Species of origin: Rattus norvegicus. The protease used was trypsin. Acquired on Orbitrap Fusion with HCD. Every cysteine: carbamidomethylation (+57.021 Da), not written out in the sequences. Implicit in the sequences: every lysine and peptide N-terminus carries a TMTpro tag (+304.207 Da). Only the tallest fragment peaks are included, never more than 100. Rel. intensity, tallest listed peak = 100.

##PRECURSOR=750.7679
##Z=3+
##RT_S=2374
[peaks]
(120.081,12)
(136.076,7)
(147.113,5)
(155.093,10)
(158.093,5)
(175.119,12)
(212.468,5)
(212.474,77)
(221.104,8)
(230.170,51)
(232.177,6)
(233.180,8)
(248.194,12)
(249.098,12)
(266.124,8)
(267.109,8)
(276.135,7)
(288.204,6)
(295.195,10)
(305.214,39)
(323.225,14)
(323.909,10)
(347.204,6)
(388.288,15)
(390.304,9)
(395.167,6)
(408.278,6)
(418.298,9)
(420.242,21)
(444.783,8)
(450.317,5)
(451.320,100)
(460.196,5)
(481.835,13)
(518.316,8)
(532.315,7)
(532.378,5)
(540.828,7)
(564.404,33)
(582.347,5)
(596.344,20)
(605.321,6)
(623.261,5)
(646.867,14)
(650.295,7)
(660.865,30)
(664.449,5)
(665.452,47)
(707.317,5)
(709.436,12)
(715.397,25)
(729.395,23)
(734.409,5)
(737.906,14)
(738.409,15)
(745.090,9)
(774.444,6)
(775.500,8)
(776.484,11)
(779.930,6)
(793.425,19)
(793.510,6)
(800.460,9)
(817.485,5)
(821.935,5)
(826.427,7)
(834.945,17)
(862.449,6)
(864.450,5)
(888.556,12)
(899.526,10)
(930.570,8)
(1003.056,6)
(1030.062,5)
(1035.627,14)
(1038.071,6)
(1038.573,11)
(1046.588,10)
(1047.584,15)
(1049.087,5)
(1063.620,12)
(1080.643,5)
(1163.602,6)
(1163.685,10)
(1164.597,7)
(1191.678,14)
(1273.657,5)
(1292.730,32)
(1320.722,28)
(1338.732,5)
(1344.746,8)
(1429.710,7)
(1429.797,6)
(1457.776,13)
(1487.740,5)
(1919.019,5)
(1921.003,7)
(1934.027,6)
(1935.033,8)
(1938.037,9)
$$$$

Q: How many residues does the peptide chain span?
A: 13 residues in total.

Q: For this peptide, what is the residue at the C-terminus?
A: It is lysine (K).

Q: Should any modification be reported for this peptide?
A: The answer is no.

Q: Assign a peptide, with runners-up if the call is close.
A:
* LRENVFQEHQTLK 0.99

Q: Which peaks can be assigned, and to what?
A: 451.320 (y(1)) | 665.452 (y(3)) | 305.214 (cleaved tag) | 564.404 (y(2)) | 1292.730 (a(8)) | 660.865 (b(8)^2) | 1320.722 (b(8)) | 729.395 (b(9)^2) | 596.344 (b(7)^2) | 793.425 (b(10)^2) | 834.945 (b(11)-18^2) | 1191.678 (b(7)) | 1035.627 (a(6)) | 1457.776 (b(9)) | 120.081 (imm. F) | 1063.620 (b(6)) | 776.484 (y(4)-17) | 1163.685 (a(7)) | 899.526 (b(5)-17) | 1046.588 (b(6)-17) | 418.298 (b(1)) | 390.304 (a(1)) | 800.460 (b(4)-17) | 745.090 (parent-17^3) | 930.570 (y(5)) | 775.500 (y(4)-18) | 532.315 (b(6)^2) | 395.167 (internal-QEH) | 1429.797 (a(9)) | 793.510 (y(4)) | 817.485 (b(4))

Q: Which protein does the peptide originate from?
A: Src substrate cortactin (Cttn, Q66HL2), residues 58 to 70; the same sequence is also encoded elsewhere (other genes: 1).

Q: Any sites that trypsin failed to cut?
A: Yes, 1: after R2.